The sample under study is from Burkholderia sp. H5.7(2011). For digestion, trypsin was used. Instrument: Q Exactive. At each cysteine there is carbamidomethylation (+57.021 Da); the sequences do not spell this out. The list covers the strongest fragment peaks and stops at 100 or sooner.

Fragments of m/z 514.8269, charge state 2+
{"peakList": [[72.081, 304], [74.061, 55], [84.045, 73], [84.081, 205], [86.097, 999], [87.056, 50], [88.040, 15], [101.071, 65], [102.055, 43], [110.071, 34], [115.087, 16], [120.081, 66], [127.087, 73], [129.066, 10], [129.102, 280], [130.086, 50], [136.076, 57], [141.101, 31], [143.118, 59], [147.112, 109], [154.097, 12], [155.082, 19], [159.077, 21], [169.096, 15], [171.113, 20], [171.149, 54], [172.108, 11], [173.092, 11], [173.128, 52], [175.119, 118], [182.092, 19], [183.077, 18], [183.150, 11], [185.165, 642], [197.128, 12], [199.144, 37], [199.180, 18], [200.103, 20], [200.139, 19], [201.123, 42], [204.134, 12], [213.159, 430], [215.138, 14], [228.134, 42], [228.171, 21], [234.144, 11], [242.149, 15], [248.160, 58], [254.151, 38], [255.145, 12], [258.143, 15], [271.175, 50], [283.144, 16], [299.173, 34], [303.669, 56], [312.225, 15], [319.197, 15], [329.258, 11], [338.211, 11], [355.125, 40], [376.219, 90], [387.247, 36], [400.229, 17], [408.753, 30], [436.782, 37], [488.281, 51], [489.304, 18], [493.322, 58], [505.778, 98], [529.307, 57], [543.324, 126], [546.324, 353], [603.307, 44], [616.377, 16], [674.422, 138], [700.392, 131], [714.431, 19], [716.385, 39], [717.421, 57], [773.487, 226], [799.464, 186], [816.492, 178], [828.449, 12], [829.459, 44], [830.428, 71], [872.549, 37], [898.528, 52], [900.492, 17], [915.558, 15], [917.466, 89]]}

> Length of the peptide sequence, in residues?
The peptide has 10 residues.

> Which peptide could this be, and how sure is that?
{"IVVK[+43.0058]GLGATK": 0.90}

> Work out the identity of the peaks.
{"y1": 147.11, "y2": 248.16, "y3": 319.20, "y4": 376.22, "y5": 489.30, "y6": 546.32, "y7": 717.42, "y8": 816.49, "y8++": 408.75, "y9": 915.56, "b2": 213.16, "b3": 312.23, "y1-H2O": 129.10, "y1-NH3": 130.09, "y7-NH3": 700.39, "y8-NH3": 799.46, "y9-NH3": 898.53, "a2": 185.17, "int GA-CO": 101.07, "int GA": 129.07, "int GL-CO": 143.12, "int AT-H2O": 155.08, "int GL": 171.11, "int VV-CO": 171.15, "int AT": 173.09, "int VV": 199.14, "int GLG": 228.13, "int LGA": 242.15, "int VK[+43.0058]": 271.18, "int GLGA": 299.17, "immonium V": 72.08, "immonium T": 74.06, "immonium K-NH3": 84.08, "immonium L/I": 86.10}

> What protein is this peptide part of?
Large ribosomal subunit protein uL15 (rplO, A0A095FSQ0, Burkholderia cepacia), residues 120 to 129 (not unique: other genes encoding it, 1).

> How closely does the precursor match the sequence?
theoretical_mz=514.8268; error=+0.3 ppm.